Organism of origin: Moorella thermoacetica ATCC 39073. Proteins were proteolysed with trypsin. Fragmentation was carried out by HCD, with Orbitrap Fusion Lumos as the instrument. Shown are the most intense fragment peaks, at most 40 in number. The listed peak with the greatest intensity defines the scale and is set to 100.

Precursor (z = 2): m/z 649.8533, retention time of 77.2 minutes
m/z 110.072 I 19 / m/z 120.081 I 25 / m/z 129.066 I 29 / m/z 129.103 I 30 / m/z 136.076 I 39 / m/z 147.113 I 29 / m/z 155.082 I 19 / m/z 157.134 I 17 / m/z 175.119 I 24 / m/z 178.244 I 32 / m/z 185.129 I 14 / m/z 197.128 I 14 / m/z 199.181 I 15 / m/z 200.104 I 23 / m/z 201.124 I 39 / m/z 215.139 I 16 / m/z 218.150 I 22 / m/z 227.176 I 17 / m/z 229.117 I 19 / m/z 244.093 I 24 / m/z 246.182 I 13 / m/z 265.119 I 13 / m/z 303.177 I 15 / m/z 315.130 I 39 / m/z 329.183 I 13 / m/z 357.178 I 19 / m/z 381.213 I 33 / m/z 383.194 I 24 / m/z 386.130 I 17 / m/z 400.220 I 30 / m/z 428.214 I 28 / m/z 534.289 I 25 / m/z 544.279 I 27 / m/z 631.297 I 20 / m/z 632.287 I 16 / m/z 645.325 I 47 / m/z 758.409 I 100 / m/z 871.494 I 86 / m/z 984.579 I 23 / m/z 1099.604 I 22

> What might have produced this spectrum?
1) AGADLIITYYAK, secure, 99%

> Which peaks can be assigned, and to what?
129.066: b2
129.103: y1-18
136.076: imm Y
147.113: y1
197.128: IT-18 internal
199.181: LI-28 internal
200.104: b3
201.124: y2-17
215.139: IT internal
218.150: y2
227.176: LI internal
229.117: DL internal
244.093: GAD internal
265.119: TY internal
315.130: b4
357.178: GADL internal
381.213: y3
400.220: a5
428.214: b5
544.279: y4
645.325: y5
758.409: y6
871.494: y7
984.579: y8
1099.604: y9

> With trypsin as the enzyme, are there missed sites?
No missed sites.

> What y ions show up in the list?
y1, y2, y3, y4, y5, y6, y7, y8 and y9.

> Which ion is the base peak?
For m/z 758.409, the assignment is y6: the last 6 residues (ITYYAK), charge 1+.